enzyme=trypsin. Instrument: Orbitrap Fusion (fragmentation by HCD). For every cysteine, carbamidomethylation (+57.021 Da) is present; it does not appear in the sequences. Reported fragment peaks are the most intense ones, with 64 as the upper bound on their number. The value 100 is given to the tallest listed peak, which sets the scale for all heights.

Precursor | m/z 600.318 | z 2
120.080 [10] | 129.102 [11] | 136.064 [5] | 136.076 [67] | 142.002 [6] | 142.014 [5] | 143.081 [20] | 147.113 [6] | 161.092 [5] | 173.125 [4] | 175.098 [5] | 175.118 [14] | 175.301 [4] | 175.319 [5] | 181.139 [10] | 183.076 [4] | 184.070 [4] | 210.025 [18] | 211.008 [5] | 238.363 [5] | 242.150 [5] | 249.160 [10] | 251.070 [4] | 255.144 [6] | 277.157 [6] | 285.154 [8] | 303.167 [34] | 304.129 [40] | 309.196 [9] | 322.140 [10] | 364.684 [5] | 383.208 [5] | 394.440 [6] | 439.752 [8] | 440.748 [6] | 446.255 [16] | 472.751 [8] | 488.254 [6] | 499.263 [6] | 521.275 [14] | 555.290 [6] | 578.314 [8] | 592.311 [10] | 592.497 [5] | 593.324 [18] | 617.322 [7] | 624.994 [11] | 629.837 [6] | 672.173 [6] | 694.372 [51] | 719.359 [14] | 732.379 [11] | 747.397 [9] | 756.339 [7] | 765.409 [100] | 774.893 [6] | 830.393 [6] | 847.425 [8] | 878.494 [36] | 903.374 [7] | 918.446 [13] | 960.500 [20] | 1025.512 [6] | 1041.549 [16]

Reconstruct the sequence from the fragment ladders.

The precursor m/z of 600.318 at charge 2+ translates to a neutral mass of 1198.621 Da.

y series | from C-terminus | start H2O + H+ (19.018):
y1 181.139: +162.121 = R(+6.02)
y2 309.196: +128.057 = Q
y3 446.255: +137.059 = H
y4 593.324: +147.069 = F
y5 694.372: +101.048 = T
y6 765.409: +71.037 = A
y7 878.494: +113.085 = L/I
y8 1041.549: +163.055 = Y
From the last y ion to the intact peptide (MH+): 158.08 = tentatively A + S, or G + T, order unknown

From these steps alone: <158.08>YLATFHQR(+6). Read L as L or I.

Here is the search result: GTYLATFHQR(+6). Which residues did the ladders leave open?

Gap 158.08 -> GT (158.069)
Whole peptide: calculated 1198.619 Da, measured 1198.621.

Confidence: 99%
Explained peaks: 765.409 y6, 136.076 immonium Y, 694.372 y5, 304.129 b3-H2O, 878.494 y7, 593.324 y4, 1041.549 y8, 446.255 y3, 181.139 y1, 322.140 b3, 120.080 immonium F, 309.196 y2, 747.397 y6-H2O, 439.752 y7^2, 488.254 b5-H2O, 383.208 y6^2